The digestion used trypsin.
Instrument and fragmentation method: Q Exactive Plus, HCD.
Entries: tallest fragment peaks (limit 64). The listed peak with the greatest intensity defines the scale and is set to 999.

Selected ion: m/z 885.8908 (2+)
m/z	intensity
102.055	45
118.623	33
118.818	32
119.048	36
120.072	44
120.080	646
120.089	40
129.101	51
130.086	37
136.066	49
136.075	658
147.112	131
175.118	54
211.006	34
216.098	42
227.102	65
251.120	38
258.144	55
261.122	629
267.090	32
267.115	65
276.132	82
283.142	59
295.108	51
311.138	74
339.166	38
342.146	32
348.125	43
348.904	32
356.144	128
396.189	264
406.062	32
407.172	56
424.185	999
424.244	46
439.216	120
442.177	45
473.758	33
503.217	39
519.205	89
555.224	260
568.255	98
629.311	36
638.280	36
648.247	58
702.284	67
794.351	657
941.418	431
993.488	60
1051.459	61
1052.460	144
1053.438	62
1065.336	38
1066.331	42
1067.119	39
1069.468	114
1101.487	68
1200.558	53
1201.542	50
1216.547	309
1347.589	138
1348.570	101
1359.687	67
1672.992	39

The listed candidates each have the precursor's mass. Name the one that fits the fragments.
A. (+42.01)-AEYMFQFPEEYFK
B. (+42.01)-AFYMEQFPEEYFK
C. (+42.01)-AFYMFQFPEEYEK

Answer: C
Matched b and y ion counts: 1 for A, 6 for B and 12 for C.

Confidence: 99%
Interpreted peaks: 424.185 [b3]; 136.075 [immonium Y]; 794.351 [y6]; 120.080 [immonium F]; 261.122 [b2]; 941.418 [y7]; 1216.547 [y9]; 396.189 [a3]; 555.224 [b4]; 1052.460 [y8-NH3]; 1347.589 [y10]; 147.112 [y1]; 356.144 [PEE internal]; 439.216 [y3]; 1069.468 [y8]; 568.255 [y4]; 519.205 [PEEY internal]; 276.132 [FQ internal]; 311.138 [FY internal]; 702.284 [b5]; 267.115 [YM-CO internal]; 227.102 [PE internal]; 1051.459 [y8-H2O]; 283.142 [FY-CO internal]; 648.247 [PEEYE internal]; 407.172 [MFQ internal]; 258.144 [y2-H2O]; 129.101 [y1-H2O]; 295.108 [YM internal]; 102.055 [immonium E]; 442.177 [FYM internal]; 130.086 [y1-NH3]